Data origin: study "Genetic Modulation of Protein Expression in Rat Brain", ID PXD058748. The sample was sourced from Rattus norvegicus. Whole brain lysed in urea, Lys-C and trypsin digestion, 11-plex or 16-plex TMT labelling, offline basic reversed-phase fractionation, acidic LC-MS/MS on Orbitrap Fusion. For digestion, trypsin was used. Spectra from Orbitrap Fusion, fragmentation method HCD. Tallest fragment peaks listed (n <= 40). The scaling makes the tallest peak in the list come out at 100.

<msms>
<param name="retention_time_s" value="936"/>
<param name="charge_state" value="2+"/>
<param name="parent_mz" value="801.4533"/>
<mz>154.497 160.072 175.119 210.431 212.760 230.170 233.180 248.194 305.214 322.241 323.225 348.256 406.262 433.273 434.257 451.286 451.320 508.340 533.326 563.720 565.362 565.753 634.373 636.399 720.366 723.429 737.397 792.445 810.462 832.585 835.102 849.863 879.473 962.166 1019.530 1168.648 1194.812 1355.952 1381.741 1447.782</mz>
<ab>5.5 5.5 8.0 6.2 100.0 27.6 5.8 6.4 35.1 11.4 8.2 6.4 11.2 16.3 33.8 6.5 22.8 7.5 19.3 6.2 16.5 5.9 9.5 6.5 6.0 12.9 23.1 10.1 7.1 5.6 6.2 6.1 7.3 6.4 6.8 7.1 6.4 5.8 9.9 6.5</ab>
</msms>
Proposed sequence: [+304.2071]-EVTSASSAGGK[+304.2071]
Match probability: 99%
PTMs: a TMTpro tag on the N-terminus and a TMTpro tag on K11
Molecular formula: C55[13C]14H118N14[15N]4O24
Calculated monoisotopic mass: 1600.8917 Da
Precursor error: +0.2 ppm
Share of listed intensity explained: 41%
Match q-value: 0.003
Observed mass: 1600.892 Da
Order taken from the database: S4-A5
Interpreted peaks: 305.214 [cleaved tag]; 406.262 [a1]; 434.257 [b1]; 451.320 [y1]; 508.340 [y2]; 533.326 [b2]; 565.362 [y3]; 634.373 [b3]; 636.399 [y4]; 723.429 [y5]; 792.445 [b5]; 810.462 [y6]; 879.473 [b6]; 1019.530 [b8-H2O]; 1168.648 [y10]